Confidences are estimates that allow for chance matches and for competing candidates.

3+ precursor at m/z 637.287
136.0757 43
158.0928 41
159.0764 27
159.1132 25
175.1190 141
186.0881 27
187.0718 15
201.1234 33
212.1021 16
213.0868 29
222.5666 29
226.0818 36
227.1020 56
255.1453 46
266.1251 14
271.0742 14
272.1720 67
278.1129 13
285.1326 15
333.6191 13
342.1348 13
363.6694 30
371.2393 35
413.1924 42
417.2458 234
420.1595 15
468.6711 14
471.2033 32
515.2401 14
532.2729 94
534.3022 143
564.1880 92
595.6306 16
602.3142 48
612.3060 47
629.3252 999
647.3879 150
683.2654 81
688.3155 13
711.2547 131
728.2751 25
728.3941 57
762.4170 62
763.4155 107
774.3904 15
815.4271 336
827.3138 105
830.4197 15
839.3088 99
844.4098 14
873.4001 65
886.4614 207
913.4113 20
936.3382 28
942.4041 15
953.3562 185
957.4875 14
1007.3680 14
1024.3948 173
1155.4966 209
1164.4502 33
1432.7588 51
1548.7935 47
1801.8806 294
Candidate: C[Trioxidation]FHQFQNAASVPDLER
Reliability: very likely
Not ruled out: none found
Modified residues: trioxidation on C1
Chemical formula: C81H120N24O28S
Theoretical neutral mass: 1908.8425 Da
Bond coverage: 11 of 15
Order not shown by the fragments: C1-Q4, L14-E15
Fragment ions: 629.3252 [y5]; 815.4271 [y7]; 417.2458 [y3]; 886.4614 [y8]; 953.3562 [b7]; 1024.3948 [b8]; 175.1190 [y1]; 711.2547 [b5]; 839.3088 [b6]; 532.2729 [y4]; 564.1880 [b4]; 683.2654 [a5]; 728.3941 [y6]; 413.1924 [internal-FHQ]; 158.0928 [y1-NH3]; 1164.4502 [b10-H2O]; 213.0868 [internal-PD]; 936.3382 [b7-NH3]; 159.0764 [internal-AS]; 186.0881 [internal-NA]; 285.1326 [internal-FH]; 420.1595 [b6^2]; 266.1251 [internal-HQ]; 271.0742 [a2]; 468.6711 [b7-NH3^2]; 1007.3680 [b8-NH3]

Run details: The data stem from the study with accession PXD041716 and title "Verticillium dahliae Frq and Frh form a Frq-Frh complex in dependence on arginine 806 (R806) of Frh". The specimen is from Verticillium dahliae JR2. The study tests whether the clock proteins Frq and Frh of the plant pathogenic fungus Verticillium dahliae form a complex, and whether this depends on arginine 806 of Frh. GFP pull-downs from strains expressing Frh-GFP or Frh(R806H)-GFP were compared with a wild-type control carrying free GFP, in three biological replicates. Sample conditions: strain: JR2; material: mycelium; medium: simulated xylem medium; time: 2 days; extract: GFP pull-down eluate. The proteins underwent trypsin digestion. The mass spectrometer used for acquisition was Q Exactive HF. Where isotope peaks gave a fragment's charge, it was converted to its singly charged m/z.